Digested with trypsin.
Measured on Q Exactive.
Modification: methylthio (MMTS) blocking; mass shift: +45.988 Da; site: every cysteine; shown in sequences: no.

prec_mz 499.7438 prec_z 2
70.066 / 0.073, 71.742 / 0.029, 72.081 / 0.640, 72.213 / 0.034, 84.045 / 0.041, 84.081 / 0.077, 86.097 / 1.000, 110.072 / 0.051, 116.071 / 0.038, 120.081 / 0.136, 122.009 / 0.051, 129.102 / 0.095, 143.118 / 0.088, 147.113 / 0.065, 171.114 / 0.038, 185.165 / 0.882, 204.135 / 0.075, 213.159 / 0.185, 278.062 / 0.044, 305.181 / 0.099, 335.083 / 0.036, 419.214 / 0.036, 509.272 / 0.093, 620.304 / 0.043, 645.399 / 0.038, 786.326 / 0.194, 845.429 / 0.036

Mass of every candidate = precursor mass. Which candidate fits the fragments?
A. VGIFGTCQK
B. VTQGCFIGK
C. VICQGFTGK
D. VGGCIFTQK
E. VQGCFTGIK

Answer: C

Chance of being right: 0.99
Annotated peaks: 86.097 (L/I immonium) | 185.165 (a2) | 72.081 (V immonium) | 786.326 (y7) | 213.159 (b2) | 120.081 (F immonium) | 305.181 (y3) | 129.102 (y1-H2O) | 509.272 (y5) | 84.081 (K-NH3 immonium) | 204.135 (y2) | 147.113 (y1) | 278.062 (int. CQ) | 620.304 (y6-NH3) | 84.045 (Q-NH3 immonium) | 335.083 (int. CQG)